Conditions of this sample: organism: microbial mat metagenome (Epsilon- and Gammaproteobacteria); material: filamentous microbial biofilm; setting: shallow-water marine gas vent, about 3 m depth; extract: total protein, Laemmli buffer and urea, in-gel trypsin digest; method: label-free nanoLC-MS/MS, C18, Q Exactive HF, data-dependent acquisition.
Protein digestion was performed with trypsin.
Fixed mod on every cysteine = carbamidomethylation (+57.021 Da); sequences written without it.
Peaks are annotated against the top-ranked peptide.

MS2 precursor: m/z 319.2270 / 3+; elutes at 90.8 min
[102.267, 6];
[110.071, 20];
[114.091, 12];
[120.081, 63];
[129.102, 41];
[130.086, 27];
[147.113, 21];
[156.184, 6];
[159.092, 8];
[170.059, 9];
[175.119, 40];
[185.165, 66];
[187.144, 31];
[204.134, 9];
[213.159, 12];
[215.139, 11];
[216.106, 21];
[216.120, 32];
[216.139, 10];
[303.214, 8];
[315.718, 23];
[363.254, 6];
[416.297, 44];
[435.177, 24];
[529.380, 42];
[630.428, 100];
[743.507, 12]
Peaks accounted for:
175.12,y1 +R
303.21,y2 +K
416.30,y3 +I
529.38,y4 +I
630.43,y5 +T
315.72,y5++
743.51,y6 +L
213.16,b2 +IV
363.25,y6-H2O++
185.17,a2
187.14,internal-LT-CO
215.14,internal-LT
Rank 1: IVLTIIKR
Conf.: very strong, 99%
PTMs: none | Formula: C45H86N12O10 | Explained intensity: 56% | Bonds covered: 6 of 7